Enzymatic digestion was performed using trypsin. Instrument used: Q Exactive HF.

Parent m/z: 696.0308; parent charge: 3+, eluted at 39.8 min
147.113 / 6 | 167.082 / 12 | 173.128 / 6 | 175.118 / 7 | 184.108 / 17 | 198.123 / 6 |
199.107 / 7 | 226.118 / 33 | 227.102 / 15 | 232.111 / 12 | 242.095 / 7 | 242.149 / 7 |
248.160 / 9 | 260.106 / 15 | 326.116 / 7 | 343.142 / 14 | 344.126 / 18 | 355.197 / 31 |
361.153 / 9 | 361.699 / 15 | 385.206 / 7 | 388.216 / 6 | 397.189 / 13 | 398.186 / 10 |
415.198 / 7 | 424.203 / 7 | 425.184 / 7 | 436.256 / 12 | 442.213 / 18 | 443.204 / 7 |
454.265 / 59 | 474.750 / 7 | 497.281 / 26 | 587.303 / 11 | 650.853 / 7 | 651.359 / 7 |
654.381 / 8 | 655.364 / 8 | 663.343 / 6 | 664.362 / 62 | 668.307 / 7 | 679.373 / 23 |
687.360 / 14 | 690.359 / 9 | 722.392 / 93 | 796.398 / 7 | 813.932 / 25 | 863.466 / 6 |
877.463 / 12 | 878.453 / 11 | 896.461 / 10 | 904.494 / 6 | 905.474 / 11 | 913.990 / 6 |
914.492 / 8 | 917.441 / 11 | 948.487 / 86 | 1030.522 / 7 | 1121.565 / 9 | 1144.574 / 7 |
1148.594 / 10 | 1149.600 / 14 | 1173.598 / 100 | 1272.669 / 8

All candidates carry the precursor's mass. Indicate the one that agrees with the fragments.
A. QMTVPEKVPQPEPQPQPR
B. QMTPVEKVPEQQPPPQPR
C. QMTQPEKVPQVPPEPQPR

QMTVPEKVPQPEPQPQPR, labeled A. Matching b and y ions: 14 for A, 9 for B and 6 for C.

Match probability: 99%
Peak identities: 175.118 y(1), 198.123 internal PQ-28, 199.107 internal PE-28, 226.118 internal PQ, 227.102 internal PE, 232.111 a(2), 242.095 b(2)-18, 260.106 b(2), 343.142 b(3)-18, 344.126 b(3)-17, 355.197 internal PEK, 361.153 b(3), 361.699 y(6)^2, 442.213 b(4)-18, 454.265 internal VPEK, 474.750 y(8)^2, 497.281 y(4), 587.303 y(10)^2, 668.307 b(6)-18, 679.373 internal PEKVPQ, 690.359 precursor-17^3, 722.392 y(6), 796.398 b(7)-18, 813.932 y(14)^2, 863.466 y(15)^2, 896.461 b(8)-17, 905.474 y(16)-17^2, 913.990 y(16)^2, 914.492 y(16)^2 13C, 948.487 y(8), 1121.565 b(10)-17, 1173.598 y(10), 1272.669 y(11)